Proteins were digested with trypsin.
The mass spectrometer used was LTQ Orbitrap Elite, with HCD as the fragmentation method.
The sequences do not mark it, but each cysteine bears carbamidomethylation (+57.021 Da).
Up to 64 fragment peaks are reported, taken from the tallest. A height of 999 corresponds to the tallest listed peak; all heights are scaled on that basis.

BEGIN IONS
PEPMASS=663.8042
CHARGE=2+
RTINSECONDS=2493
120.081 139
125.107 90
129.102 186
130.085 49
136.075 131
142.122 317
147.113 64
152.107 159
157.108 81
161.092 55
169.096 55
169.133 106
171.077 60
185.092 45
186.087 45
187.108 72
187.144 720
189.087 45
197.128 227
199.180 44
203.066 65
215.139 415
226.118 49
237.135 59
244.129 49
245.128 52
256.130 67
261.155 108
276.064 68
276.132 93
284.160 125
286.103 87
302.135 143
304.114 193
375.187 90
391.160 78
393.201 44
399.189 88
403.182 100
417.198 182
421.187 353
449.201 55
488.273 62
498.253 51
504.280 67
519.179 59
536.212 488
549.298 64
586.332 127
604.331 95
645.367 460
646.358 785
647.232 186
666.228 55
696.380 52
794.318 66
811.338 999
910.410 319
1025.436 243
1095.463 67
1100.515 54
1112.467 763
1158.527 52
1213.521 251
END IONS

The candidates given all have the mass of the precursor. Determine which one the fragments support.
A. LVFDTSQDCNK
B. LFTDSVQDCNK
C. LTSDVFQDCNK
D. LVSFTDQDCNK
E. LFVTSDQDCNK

C. The number of matched b and y ions is 5 for A, 5 for B, 11 for C, 5 for D and 5 for E.

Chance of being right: 0.99
What each peak is: 811.338: y6 | 1112.467: y9 | 187.144: a2 | 536.212: y4 | 215.139: b2 | 421.187: y3 | 910.410: y7 | 1213.521: y10 | 1025.436: y8 | 197.128: b2-H2O | 304.114: int. TSD | 129.102: y1-H2O | 417.198: b4 | 302.135: int. SDV | 120.081: imm F | 284.160: b3-H2O | 261.155: y2 | 403.182: int. TSDV | 276.132: int. FQ | 399.189: b4-H2O | 286.103: int. TSD-H2O | 391.160: int. FQD | 276.064: int. DC | 794.318: y6-NH3 | 203.066: int. SD | 147.113: y1 | 171.077: int. TS-H2O | 449.201: int. SDVF | 161.092: int. TS-CO | 498.253: b5-H2O | 244.129: y2-NH3 | 130.085: y1-NH3 | 189.087: int. TS